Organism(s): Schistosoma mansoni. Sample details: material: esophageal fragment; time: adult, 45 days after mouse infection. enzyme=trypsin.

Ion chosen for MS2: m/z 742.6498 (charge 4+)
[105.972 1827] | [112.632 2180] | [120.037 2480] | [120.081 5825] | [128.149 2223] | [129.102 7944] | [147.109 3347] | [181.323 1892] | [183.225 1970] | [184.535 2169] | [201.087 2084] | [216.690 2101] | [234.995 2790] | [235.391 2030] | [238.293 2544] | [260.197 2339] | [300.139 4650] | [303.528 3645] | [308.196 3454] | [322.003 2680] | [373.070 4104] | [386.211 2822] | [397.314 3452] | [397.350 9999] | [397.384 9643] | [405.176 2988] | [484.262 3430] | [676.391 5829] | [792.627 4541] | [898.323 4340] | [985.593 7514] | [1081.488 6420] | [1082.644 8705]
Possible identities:
1. AFADALEAIPMALAENSGLPPIVTVSELK [0.60]
Precursor neutral mass: 2966.570 Da
Interpreted peaks:
m/z 120.081: Imm-F
m/z 129.102: y1-H2O
m/z 260.197: y2
m/z 300.139: internal-PMA
m/z 308.196: internal-LPP
m/z 405.176: b4
m/z 484.262: internal-PMALA
m/z 676.391: y6
m/z 985.593: y9
m/z 1082.644: y10